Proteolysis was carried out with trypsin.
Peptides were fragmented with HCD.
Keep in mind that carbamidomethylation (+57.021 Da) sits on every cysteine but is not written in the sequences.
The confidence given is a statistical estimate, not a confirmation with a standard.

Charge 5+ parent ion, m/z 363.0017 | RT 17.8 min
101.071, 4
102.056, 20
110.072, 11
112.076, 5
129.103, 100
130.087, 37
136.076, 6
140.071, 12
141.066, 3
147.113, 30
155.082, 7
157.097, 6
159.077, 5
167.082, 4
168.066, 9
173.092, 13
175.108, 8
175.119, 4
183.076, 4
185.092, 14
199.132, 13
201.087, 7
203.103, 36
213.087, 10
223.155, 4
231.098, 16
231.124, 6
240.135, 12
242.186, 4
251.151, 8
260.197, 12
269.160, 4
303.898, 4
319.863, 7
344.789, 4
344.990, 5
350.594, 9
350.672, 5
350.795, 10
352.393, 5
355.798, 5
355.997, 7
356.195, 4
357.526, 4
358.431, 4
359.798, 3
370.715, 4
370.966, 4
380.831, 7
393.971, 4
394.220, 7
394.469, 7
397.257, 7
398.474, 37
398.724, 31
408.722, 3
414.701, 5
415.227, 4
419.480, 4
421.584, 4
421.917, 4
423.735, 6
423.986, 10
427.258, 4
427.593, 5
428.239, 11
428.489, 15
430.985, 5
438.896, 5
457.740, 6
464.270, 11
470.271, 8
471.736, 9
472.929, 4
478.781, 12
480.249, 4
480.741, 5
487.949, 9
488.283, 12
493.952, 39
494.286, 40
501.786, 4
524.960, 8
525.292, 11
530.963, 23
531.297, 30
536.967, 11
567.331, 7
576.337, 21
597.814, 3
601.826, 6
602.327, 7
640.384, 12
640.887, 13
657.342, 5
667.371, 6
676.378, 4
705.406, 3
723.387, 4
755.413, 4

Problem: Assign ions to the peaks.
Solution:
  101.07 imm Q
  102.06 imm E
  110.07 imm H
  129.10 y1-H2O
  130.09 y1-NH3
  147.11 y1
  175.11 a2
  185.09 b2-H2O
  199.13 y3 2+
  203.10 b2
  242.19 y2-H2O
  260.20 y2
  394.22 internal QKH
  397.26 y3
  427.26 y10 3+
  427.59 y10 3+ 13C
  470.27 y11 3+
  493.95 y12 3+
  494.29 y12 3+ 13C
  536.97 y13 3+
  567.33 y9-H2O 2+
  576.34 y9 2+
  640.38 y10 2+
  640.89 y10 2+ 13C

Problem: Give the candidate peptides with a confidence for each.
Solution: {"TTEAEKNERVQKHLK": "99%"}

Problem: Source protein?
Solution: Moesin (MSN, P26038), residues 509 to 523.

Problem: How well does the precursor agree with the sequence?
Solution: Theoretical m/z 363.0012; mass error +1.3 ppm.

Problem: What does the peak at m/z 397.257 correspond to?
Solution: m/z 397.257 represents y3, namely the last 3 residues (HLK), charge 1+.

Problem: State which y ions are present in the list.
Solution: y1, y2, y3, y9, y10, y11, y12 and y13.